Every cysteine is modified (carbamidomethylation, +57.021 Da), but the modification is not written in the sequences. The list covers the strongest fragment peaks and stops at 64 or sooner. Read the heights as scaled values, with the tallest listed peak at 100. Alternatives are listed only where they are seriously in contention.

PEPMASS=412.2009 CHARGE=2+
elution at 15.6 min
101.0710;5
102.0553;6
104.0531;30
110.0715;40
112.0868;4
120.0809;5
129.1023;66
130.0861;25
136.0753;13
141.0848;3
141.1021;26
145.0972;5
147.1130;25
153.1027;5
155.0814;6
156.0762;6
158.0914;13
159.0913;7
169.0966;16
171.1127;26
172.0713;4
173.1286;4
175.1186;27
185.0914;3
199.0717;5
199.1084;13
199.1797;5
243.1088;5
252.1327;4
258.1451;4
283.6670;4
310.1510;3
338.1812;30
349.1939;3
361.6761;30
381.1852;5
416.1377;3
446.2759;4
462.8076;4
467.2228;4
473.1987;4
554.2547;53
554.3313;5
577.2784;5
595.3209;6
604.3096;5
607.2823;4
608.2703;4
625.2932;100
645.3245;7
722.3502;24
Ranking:
1. TPASEYR (prob. 0.99)
Elemental formula: C35H54N10O13
Calculated monoisotopic mass: 822.3872 Da
Mass error: +0.1 ppm
Observed mass: 822.387 Da
Residues whose order the peaks leave open: none
Ions assigned: immonium E (102.06), immonium R-NH3 (112.09), immonium Y (136.08), internal PA-CO (141.10), y1-NH3 (158.09), internal PA (169.10), a2 (171.11), y1 (175.12), b2 (199.11), b3-H2O (252.13), y2 (338.18), y6++ (361.68), y3 (467.22), y4 (554.25), y5-H2O (607.28), y5-NH3 (608.27), y5 (625.29), y6 (722.35)

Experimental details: The sample was obtained from Bacillus amyloliquefaciens. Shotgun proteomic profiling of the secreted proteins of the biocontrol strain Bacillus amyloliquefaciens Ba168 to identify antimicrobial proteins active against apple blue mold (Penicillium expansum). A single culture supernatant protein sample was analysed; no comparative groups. The enzyme used for digestion was trypsin. Mass spectrometer: Q Exactive.